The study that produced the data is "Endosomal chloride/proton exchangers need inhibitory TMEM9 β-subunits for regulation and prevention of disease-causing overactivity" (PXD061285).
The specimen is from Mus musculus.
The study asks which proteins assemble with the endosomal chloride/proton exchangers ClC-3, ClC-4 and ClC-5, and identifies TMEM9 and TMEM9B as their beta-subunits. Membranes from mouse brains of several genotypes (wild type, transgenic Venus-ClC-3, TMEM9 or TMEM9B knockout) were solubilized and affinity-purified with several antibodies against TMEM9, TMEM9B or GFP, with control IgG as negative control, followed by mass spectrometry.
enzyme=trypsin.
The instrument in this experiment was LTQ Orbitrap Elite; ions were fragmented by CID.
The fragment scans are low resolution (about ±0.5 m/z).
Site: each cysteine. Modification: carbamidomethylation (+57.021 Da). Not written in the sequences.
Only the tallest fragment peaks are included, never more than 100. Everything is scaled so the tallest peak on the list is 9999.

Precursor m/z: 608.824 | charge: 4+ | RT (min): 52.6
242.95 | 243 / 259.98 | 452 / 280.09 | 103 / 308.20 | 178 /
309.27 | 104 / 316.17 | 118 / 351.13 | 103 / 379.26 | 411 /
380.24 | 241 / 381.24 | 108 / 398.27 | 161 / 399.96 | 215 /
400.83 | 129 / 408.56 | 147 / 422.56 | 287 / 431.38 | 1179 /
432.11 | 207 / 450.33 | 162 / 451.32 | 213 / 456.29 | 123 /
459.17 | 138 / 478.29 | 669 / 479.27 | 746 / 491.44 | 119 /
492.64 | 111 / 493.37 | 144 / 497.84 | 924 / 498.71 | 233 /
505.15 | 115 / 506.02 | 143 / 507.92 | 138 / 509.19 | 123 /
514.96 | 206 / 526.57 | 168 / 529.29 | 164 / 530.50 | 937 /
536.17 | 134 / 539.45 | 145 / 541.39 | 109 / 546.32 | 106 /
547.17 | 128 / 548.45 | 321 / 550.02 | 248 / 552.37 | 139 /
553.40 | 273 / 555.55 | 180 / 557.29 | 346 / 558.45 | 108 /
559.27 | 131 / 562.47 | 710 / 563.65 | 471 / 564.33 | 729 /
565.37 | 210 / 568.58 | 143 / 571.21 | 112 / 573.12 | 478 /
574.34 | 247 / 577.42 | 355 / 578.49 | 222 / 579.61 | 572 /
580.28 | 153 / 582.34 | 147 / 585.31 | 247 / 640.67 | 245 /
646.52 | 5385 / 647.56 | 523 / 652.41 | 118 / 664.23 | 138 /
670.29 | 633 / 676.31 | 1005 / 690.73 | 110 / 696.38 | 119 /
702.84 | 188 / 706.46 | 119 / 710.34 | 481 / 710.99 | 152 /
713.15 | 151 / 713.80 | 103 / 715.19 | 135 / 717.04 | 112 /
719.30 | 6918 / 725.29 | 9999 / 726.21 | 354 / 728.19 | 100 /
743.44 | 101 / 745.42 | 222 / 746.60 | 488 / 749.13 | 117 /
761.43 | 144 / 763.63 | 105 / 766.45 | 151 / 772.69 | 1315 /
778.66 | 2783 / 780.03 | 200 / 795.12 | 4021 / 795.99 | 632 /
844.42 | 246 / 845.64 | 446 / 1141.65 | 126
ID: not identified
Measured neutral mass: 2431.267 Da